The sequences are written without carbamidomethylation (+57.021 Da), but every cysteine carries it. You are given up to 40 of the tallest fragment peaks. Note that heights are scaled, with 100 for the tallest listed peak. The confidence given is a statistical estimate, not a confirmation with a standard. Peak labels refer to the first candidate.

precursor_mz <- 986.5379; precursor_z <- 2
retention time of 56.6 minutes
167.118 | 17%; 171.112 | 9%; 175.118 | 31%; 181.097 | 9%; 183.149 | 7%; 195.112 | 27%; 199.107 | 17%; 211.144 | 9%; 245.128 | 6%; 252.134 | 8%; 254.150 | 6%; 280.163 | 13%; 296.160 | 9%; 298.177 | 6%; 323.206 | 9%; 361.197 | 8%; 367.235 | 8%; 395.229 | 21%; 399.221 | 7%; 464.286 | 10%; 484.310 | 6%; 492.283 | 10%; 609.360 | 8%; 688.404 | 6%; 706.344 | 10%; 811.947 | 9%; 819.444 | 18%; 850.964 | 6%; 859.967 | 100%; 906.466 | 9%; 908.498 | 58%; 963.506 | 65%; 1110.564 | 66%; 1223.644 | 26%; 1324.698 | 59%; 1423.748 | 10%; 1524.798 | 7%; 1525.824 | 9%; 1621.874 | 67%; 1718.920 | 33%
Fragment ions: [(167.12, "int(PP-CO)"), (171.11, "int(PT-CO)"), (175.12, "y1"), (181.10, "int(PT-H2O)"), (195.11, "int(PP)"), (199.11, "int(PT)"), (245.13, "int(PF)"), (254.15, "b3"), (280.16, "int(PTV-H2O)"), (296.16, "int(PPT)"), (298.18, "int(PTV)"), (361.20, "y2"), (395.23, "int(PPTV)"), (399.22, "int(PTVT)"), (492.28, "int(PPPTV)"), (609.36, "int(PPTVTL)"), (819.44, "y6"), (850.96, "y15-H2O++"), (859.97, "y15++"), (906.47, "y7"), (908.50, "y16++"), (963.51, "y8"), (1110.56, "y9"), (1223.64, "y10"), (1324.70, "y11"), (1423.75, "y12"), (1524.80, "y13"), (1621.87, "y14"), (1718.92, "y15")]
First choice: GVPPPTVTLFGSPFITWR (confidence 99%)
Mods: none | Chemical formula: C96H142N22O23 | Backbone bonds with an ion: 13 of 17 | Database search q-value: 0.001 | Protein match: Type 2A encapsulin shell protein SrpI-like domain-containing protein (LMG27198_24460, A0A9W6GV50)

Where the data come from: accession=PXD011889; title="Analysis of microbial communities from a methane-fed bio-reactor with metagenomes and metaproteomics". The sample: organism: bioreactor microbial community (Methylocystis, Pseudoxanthomonas, Meiothermus); treatment: methane with selenate as electron acceptor. Proteins were proteolysed with trypsin. Instrument: Q Exactive Plus (fragmentation by HCD).